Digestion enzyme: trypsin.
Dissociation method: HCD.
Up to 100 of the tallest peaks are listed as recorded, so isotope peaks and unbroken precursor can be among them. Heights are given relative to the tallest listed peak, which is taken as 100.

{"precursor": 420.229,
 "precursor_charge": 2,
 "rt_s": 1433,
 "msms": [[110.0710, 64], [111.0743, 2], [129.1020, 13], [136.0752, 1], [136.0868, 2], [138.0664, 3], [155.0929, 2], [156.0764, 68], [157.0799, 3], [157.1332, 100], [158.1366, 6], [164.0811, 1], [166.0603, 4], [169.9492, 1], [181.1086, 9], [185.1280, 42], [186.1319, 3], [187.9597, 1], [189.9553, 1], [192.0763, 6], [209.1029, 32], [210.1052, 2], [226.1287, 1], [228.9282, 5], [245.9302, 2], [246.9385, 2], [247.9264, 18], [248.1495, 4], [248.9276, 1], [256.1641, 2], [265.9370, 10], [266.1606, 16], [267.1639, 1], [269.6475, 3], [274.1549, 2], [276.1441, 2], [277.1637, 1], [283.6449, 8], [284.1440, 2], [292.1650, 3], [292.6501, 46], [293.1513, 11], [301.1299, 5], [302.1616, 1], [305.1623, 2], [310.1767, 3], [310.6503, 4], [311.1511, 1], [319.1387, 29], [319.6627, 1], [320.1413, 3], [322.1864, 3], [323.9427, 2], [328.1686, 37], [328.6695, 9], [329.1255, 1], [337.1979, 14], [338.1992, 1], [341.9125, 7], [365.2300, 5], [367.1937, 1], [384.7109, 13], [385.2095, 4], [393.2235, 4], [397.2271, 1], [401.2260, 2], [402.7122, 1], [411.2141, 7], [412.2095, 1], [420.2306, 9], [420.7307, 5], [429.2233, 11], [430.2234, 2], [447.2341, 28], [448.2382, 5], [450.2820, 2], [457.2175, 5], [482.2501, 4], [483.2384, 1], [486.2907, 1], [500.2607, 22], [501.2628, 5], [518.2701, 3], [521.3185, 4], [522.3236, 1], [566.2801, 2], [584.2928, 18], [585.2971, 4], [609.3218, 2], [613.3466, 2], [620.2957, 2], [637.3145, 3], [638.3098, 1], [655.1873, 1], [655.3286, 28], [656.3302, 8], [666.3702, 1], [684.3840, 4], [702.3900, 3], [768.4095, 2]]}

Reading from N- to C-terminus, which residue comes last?
Histidine, i.e. H.

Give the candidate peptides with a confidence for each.
ALAHKYH 0.99

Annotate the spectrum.
110.07: H immonium | 111.07: H immonium M+1 | 136.08: Y immonium | 138.07: y_1-H2O | 156.08: y_1 | 157.08: y_1 M+1 | 157.13: a_2 | 158.14: a_2 M+1 | 181.11: int AH-CO | 185.13: b_2 | 186.13: b_2 M+1 | 209.10: int AH | 210.11: int AH M+1 | 256.16: b_3 | 266.16: int HK | 267.16: int HK M+1 | 292.17: int KY | 292.65: y_4^2 | 293.15: y_4^2 M+1 | 301.13: y_2-H2O | 319.14: y_2 | 320.14: y_2 M+1 | 322.19: int LAH | 328.17: y_5^2 | 328.67: y_5^2 M+1 | 337.20: int AHK | 338.20: int AHK M+1 | 365.23: a_4 | 384.71: y_6^2 | 385.21: y_6^2 M+1 | 393.22: b_4 | 420.23: prec^2 | 420.73: prec^2 M+1 | 429.22: y_3-H2O | 430.22: y_3-H2O M+1 | 447.23: y_3 | 448.24: y_3 M+1 | 450.28: int LAHK | 500.26: int AHKY | 501.26: int AHKY M+1 | 521.32: b_5 | 522.32: b_5 M+1 | 566.28: y_4-H2O | 584.29: y_4 | 585.30: y_4 M+1 | 655.33: y_5 | 656.33: y_5 M+1 | 666.37: b_6-H2O | 684.38: b_6 | 768.41: y_6

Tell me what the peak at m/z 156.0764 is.
At m/z 156.0764: y_1, corresponding to the last residue (H), charge 1+.